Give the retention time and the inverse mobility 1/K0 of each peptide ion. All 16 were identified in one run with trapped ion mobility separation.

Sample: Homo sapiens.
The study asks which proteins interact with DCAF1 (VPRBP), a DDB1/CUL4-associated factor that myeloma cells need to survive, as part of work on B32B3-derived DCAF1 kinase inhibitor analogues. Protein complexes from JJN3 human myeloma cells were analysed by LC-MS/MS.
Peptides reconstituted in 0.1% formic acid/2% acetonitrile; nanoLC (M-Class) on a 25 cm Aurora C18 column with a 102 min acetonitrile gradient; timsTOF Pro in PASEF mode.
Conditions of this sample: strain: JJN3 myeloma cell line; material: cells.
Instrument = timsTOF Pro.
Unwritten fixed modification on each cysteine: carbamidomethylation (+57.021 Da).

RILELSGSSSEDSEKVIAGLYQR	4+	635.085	84.3	0.912
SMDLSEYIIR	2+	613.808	89.5	0.918
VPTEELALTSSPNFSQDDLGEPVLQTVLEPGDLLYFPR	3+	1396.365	117.2	1.224
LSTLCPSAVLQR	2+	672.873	72.0	0.947
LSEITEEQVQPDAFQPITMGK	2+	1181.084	91.6	1.245
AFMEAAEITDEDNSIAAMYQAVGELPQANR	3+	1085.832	109.8	1.212
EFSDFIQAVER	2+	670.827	91.6	0.929
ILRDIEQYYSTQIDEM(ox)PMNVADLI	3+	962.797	109.5	1.004
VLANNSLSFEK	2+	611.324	57.7	0.909
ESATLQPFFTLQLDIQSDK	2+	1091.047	107.6	1.221
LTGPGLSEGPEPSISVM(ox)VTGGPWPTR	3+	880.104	95.6	1.090
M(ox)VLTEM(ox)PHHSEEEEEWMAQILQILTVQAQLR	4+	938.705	113.5	1.100
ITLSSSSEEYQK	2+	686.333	45.8	0.947
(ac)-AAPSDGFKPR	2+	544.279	43.7	0.876
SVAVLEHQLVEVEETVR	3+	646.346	94.9	0.889
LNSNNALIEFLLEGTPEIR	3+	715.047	113.3	0.965